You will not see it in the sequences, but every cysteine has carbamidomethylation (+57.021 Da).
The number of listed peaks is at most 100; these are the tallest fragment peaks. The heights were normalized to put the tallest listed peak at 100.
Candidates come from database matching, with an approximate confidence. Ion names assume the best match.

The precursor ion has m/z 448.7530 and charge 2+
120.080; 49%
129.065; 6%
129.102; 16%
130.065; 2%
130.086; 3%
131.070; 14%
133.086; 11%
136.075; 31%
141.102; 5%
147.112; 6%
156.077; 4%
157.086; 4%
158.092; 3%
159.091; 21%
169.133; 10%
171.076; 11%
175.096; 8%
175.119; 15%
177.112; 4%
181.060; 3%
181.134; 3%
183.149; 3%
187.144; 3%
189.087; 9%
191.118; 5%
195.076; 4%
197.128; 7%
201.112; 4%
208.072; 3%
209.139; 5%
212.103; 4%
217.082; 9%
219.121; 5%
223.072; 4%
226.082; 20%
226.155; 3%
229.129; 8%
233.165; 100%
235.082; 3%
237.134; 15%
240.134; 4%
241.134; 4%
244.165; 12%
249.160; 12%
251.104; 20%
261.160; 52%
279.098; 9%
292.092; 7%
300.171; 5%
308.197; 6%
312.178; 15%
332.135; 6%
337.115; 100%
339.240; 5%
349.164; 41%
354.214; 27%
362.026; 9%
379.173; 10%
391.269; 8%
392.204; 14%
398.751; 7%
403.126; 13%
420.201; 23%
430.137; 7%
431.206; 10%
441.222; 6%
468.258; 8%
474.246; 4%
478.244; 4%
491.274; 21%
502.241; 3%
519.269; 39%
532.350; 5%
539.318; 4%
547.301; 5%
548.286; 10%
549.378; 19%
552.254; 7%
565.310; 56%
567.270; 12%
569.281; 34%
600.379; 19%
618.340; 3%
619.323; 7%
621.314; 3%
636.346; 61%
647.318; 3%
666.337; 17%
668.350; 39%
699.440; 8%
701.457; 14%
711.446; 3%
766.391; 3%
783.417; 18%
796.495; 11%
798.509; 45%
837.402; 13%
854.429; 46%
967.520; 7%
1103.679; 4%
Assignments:
y3 354.21
y4 468.26
y5 565.31
y6 636.35
y7 783.42
b2 261.16
y5-17 548.29
y6-17 619.32
y7-17 766.39
a2 233.17
int PNH 349.16
int APNH 420.20
imm(F) 120.08
First choice: IFAPNHVV (prob. 99%)
Modified residues: none
Molecular formula: C43H65N11O10
Precursor mass error: -0.2 ppm
Cleavages seen: 5 of 7
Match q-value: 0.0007
Protein match: Large ribosomal subunit protein eL20 (Rpl18a, P62717)
Residues: 32-39
Measured neutral mass: 895.491 Da
Specificity: one end was not made by the enzyme

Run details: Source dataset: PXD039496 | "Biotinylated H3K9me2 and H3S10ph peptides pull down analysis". Derived from Mus musculus. Sample conditions: strain: EGFP-SSC cell line; material: spermatogonial stem cell lysate; treatment: H3S10ph peptide bait; time: 48 h differentiation co-culture; extract: biotin-streptavidin peptide pull-down, on-bead digest. For digestion, trypsin was used. Recorded on Orbitrap Fusion Lumos. Charge deconvolution was applied to those fragments whose charge was readable.